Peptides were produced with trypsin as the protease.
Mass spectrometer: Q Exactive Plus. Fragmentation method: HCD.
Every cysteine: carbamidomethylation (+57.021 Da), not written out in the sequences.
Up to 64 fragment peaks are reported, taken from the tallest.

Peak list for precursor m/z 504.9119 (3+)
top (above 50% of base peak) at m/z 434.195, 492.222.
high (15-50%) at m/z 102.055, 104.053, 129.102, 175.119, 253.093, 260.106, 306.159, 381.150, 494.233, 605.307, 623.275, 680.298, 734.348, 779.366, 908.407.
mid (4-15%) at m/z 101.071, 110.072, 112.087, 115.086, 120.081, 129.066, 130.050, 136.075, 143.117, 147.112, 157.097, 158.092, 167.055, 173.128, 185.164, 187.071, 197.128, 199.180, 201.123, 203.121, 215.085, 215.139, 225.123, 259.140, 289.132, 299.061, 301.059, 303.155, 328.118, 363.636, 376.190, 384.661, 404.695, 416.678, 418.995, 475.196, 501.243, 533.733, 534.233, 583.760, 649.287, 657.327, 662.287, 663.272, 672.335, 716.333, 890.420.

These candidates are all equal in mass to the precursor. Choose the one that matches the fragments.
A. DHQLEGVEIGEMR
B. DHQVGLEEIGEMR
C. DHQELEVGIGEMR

A, peptide DHQLEGVEIGEMR. Count of matched b and y ions: 13 for A, 10 for B and 9 for C.

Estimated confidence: 90%
Interpreted peaks: immonium Q 101.071, immonium E 102.055, immonium M 104.053, immonium H 110.072, immonium R-NH3 112.087, int GV-CO 129.102, int GV 157.097, y1-NH3 158.092, y1 175.119, int EG 187.071, b2 253.093, y2-NH3 289.132, y5 2+ 303.155, y2 306.159, b3 381.150, y4-NH3 475.196, y4 492.222, b4 494.233, y9-H2O 2+ 501.243, y5 605.307, b5 623.275, b6-H2O 662.287, b6-NH3 663.272, b6 680.298, y6-H2O 716.333, y6 734.348, b7 779.366, b8 908.407